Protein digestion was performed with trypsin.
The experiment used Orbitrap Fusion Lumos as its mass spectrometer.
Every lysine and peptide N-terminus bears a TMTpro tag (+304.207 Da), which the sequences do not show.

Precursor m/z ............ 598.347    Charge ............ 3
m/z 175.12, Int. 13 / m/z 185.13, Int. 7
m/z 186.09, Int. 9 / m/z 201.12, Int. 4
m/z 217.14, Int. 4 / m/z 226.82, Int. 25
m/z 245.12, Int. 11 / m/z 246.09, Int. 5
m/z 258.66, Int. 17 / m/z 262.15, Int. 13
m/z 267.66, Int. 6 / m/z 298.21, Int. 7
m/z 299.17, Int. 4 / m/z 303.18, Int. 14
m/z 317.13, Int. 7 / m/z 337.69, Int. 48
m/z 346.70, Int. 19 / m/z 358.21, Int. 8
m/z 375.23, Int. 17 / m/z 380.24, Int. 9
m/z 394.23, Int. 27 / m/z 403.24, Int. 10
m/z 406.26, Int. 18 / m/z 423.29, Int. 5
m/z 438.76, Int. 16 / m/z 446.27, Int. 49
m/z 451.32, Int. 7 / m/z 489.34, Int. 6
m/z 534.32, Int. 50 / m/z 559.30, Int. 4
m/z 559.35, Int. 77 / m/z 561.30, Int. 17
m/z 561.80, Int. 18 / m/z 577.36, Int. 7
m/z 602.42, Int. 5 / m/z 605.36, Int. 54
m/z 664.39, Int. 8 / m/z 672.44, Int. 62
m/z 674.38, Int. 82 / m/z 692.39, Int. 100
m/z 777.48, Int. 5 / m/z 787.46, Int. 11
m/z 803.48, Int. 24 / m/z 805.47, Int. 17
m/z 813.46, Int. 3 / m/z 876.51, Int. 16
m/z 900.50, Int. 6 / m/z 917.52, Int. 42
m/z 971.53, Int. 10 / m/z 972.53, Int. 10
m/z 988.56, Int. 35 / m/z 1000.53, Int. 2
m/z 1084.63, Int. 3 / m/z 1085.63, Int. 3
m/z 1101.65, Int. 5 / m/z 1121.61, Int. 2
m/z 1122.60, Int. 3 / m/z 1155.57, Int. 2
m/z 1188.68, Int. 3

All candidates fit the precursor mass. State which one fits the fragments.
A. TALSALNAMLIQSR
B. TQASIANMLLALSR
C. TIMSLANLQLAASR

Answer: B
Ion matches (b and y): 3 for A, 17 for B and 3 for C.

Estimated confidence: 99%
Peak annotations: 175.12 y1; 185.13 internal-IA; 186.09 internal-AN; 201.12 internal-SI; 245.12 y2-NH3; 246.09 internal-NM; 262.15 y2; 298.21 internal-LLA; 299.17 internal-IAN; 317.13 internal-ANM; 358.21 y3-NH3; 375.23 y3; 406.26 b1; 446.27 y4; 534.32 b2; 559.35 y5; 577.36 a3; 605.36 b3; 664.39 a4; 672.44 y6; 674.38 b4-H2O; 692.39 b4; 777.48 a5; 787.46 b5-H2O; 803.48 y7; 805.47 b5; 876.51 b6; 900.50 y8-NH3; 917.52 y8; 971.53 y9-NH3; 972.53 b7-H2O; 988.56 y9; 1101.65 y10; 1188.68 y11